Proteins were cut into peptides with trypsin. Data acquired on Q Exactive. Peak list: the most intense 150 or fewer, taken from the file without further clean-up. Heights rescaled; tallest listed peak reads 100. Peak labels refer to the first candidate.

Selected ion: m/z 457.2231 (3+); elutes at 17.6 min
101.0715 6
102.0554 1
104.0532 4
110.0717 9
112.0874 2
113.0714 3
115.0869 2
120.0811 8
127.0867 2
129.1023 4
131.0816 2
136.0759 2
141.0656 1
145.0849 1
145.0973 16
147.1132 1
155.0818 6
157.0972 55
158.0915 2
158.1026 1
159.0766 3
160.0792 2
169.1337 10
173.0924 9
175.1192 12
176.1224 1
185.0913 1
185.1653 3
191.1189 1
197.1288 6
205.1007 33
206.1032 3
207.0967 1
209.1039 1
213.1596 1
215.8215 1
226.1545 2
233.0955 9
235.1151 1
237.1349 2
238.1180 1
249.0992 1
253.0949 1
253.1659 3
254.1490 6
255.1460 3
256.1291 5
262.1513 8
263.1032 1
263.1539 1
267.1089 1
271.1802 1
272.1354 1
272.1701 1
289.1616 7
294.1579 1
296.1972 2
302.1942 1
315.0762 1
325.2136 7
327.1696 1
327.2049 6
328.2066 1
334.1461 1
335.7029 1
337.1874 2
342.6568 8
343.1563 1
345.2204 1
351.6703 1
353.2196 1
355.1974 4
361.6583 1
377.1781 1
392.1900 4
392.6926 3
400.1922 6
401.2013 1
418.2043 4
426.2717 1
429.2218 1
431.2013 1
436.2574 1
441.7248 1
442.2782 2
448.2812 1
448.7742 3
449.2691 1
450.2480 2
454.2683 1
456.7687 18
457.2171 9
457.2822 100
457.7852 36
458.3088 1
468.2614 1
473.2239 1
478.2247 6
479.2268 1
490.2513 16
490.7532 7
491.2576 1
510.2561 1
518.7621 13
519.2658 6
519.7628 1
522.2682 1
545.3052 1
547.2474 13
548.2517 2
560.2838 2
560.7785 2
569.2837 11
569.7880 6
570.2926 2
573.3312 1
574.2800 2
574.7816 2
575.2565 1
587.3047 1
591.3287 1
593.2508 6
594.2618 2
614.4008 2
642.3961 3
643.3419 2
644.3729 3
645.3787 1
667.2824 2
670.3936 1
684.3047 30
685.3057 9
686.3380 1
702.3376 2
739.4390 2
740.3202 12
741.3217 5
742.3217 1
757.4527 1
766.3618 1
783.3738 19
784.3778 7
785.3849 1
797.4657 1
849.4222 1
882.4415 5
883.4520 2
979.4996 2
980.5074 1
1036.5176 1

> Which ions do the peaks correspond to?
205.1007 is a2; 684.3047 is y5; 783.3738 is y6; 490.2513 is y8++; 518.7621 is y9++; 547.2474 is y4; 175.1192 is y1; 569.2837 is y10++; 169.1337 is int PV-CO; 110.0717 is imm(H); 685.3057 is y5 isotope; 233.0955 is b2; 342.6568 is y5++; 490.7532 is y8++ isotope; 289.1616 is y2; 784.3778 is y6 isotope; 400.1922 is y3-H2O; 197.1288 is int PV; 155.0818 is int GP; 569.7880 is y10++ isotope; 254.1490 is int GPV; 519.2658 is y9++ isotope; 882.4415 is y7; 256.1291 is int TGP; 418.2043 is y3; 392.1900 is y6++; 355.1974 is int TGPV; 104.0532 is imm(M); 206.1032 is a2 isotope; 159.0766 is int TG; 392.6926 is y6++ isotope; 883.4520 is y7 isotope; 131.0816 is int TG-CO; 548.2517 is y4 isotope; 979.4996 is y8; 112.0874 is imm(R-NH3); 237.1349 is int VH; 127.0867 is int GP-CO; 667.2824 is y5-NH3; 158.0915 is y1-NH3; 296.1972 is int PVV; 570.2926 is y10++ 2nd isotope; 560.7785 is y10-NH3++; 560.2838 is y10-H2O++; 272.1354 is y2-NH3; 441.7248 is y7++; 267.1089 is int HE; 519.7628 is y9++ 2nd isotope; 491.2576 is y8++ 2nd isotope; 102.0554 is imm(E); 145.0849 is y2++; 353.2196 is int GPVV; 785.3849 is y6 2nd isotope; 343.1563 is y5++ isotope; 141.0656 is int TG-H2O; 238.1180 is int TGP-H2O; 980.5074 is y8 isotope; 249.0992 is int HE-H2O; 334.1461 is b3; 176.1224 is y1 isotope; 1036.5176 is y9

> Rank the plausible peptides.
TMTGPVVHEENR [99%]
Looks chimeric with: LRATSLPR [z=2] - 272.1701 is y2; 442.2782 is b4; 573.3312 is y5; 642.3961 is b6; 644.3729 is y6